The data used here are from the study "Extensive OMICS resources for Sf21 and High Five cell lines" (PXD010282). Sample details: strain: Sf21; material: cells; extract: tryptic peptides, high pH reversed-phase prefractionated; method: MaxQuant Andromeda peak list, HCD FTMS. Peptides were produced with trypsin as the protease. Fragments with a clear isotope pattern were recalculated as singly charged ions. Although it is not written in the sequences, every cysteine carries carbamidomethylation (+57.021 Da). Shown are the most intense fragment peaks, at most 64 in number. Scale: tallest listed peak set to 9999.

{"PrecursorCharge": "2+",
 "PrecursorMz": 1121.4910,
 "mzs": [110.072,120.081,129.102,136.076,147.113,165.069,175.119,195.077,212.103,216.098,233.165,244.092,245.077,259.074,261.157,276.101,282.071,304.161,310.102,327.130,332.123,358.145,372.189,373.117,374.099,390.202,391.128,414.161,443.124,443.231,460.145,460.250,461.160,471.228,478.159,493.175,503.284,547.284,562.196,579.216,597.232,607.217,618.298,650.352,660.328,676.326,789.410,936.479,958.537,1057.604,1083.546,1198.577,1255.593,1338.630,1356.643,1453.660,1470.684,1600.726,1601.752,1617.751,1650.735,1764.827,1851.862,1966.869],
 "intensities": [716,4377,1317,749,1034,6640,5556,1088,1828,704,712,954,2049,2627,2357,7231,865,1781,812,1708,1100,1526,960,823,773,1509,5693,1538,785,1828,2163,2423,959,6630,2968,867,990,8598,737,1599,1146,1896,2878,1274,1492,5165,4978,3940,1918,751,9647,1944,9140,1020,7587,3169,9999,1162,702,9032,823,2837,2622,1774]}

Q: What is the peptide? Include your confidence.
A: M[Oxidation]QDSFFNTGDFFLESGVER - 99%

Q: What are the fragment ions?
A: 175.119 (y1); 304.161 (y2); 460.250 (y4); 547.284 (y5); 676.326 (y6); 789.410 (y7); 936.479 (y8); 1083.546 (y9); 1198.577 (y10); 1255.593 (y11); 1356.643 (y12); 1470.684 (y13); 1617.751 (y14); 1764.827 (y15); 1851.862 (y16); 1966.869 (y17); 276.101 (b2); 391.128 (b3); 478.159 (b4); 1338.630 (y12-H2O); 1453.660 (y13-NH3); 1600.726 (y14-NH3); 212.103 (b2-CH4SO); 259.074 (b2-NH3); 327.130 (b3-CH4SO); 373.117 (b3-H2O); 374.099 (b3-NH3); 414.161 (b4-CH4SO); 460.145 (b4-H2O); 607.217 (b5-H2O); 216.098 (int. NT); 244.092 (int. QD); 372.189 (int. FLE-H2O); 390.202 (int. FLE); 120.081 (imm. F)

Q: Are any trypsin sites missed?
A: Count: 0.